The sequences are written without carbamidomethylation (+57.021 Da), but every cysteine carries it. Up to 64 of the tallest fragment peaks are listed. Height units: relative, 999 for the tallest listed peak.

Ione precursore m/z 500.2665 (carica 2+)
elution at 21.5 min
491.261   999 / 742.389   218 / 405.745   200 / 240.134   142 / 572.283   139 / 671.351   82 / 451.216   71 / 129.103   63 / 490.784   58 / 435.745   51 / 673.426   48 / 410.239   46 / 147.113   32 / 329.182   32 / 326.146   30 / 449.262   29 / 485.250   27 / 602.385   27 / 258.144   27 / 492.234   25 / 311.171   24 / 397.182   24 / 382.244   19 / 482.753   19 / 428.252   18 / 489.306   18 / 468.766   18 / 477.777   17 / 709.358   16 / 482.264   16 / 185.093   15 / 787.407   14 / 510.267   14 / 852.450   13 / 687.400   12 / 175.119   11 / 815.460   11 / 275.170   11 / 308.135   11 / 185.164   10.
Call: EKAVSFYR
Assignment confidence: very strong
Could also be: none found
Modified residues: none | Formula: C46H70N12O13 | Mass error: -0.1 ppm | Matched intensity: 68% | Neutral mass: 998.518 Da | Residues the ladder does not order: F6-Y7
Annotated peaks: 175.119 is y1+ | 485.250 is y3+ | 572.283 is y4+ | 671.351 is y5+ | 742.389 is y6+ | 435.745 is y7++ | 258.144 is b2+ | 329.182 is b3+ | 428.252 is b4+ | 240.134 is b2-H2O+ | 311.171 is b3-H2O+ | 410.239 is b4-H2O+ | 491.261 is precursor-H2O++

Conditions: Conditions of this sample: run type: standard. How were the ions fragmented? By HCD. These are synthetic peptides, not a digest.